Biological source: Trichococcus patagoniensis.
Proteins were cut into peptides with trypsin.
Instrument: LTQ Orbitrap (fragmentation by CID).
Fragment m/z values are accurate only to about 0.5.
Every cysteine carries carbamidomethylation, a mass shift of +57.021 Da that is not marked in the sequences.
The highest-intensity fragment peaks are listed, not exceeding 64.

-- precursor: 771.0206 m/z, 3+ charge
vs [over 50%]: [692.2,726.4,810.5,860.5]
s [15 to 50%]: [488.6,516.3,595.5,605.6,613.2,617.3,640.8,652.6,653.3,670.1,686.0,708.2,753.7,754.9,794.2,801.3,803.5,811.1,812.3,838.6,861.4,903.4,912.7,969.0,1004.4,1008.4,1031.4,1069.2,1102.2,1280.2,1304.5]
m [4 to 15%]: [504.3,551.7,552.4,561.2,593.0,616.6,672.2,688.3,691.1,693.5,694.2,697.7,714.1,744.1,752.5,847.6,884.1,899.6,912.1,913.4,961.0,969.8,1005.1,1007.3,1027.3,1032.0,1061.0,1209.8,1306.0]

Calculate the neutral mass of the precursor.
The value is 2310.040 Da, the product of (m/z − 1.00728) and 3.

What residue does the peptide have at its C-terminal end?
Arginine, written R.

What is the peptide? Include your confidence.
SDKDVM(ox)PELASDFGDAELAER (very high)

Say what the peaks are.
mz,ion
504.3,y9^2+
516.3,b9^2+
551.7,b10^2+
595.5,b11^2+
605.6,y11^2+
617.3,y5
640.8,y12^2+
652.6,b12^2+
688.3,y6
692.2,b6
726.4,b13^2+
754.9,b14^2+
803.5,y7 or b15-18^2+
810.5,y15^2+
860.5,y8
861.4,y8 isotope
884.1,y16^2+
903.4,b17-18^2+
969.0,b18^2+
1004.4,b19^2+
1007.3,y9
1031.4,b9
1069.2,b20^2+
1304.5,b12

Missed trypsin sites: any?
The missed-cleavage count is 1, with no cut after K3.

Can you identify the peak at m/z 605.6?
m/z 605.6 is labelled y11^2+, which refers to the last 11 residues (SDFGDAELAER), charge 2+.

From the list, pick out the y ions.
y5, y6, y8, y9, y11, y12, y15 and y16.

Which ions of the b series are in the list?
b6, b9, b10, b11, b12, b13, b14, b18, b19 and b20.